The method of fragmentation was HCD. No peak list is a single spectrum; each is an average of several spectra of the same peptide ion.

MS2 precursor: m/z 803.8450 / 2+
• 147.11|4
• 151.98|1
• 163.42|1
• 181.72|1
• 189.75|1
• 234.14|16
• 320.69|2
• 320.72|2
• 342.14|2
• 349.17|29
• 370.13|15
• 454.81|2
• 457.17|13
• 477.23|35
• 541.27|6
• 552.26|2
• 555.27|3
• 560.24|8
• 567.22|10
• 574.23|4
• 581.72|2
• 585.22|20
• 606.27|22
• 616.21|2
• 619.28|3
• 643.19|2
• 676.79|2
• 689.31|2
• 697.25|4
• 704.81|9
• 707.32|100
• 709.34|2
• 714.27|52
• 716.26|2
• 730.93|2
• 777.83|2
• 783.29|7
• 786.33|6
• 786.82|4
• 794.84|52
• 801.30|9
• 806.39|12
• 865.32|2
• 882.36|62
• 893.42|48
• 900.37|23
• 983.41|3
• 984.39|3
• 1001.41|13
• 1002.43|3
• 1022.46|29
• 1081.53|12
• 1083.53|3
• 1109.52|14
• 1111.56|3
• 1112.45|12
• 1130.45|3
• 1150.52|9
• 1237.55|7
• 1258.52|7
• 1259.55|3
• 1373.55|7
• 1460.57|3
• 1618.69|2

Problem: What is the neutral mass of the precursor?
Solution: The calculation (m/z − 1.00728) × 2 returns 1605.675 Da.

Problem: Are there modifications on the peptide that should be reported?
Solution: Yes, report cyclisation to pyroglutamate on Q1.

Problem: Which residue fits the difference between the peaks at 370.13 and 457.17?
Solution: The interval measures 87.04 and matches serine (S), residue mass 87.03.

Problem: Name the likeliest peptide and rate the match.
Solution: Q(-17.03)SGNSQESVTEQDSK
Conf.: high, 99%

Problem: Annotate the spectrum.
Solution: 147.11 y1; 234.14 y2; 342.14 a4; 349.17 y3; 370.13 b4; 457.17 b5; 477.23 y4; 567.22 b6-18; 585.22 b6; 606.27 y5; 619.28 y11(2+); 689.31 y6-18; 697.25 b7-17; 704.81 y13(2+); 707.32 y6; 714.27 b7; 783.29 b8-18; 794.84 p-18(2+); 801.30 b8; 806.39 y7; 882.36 b9-18; 893.42 y8; 900.37 b9; 983.41 b10-18; 984.39 b10-17; 1001.41 b10; 1022.46 y9; 1112.45 b11-18; 1130.45 b11; 1150.52 y10; 1237.55 y11; 1258.52 b12; 1373.55 b13; 1460.57 b14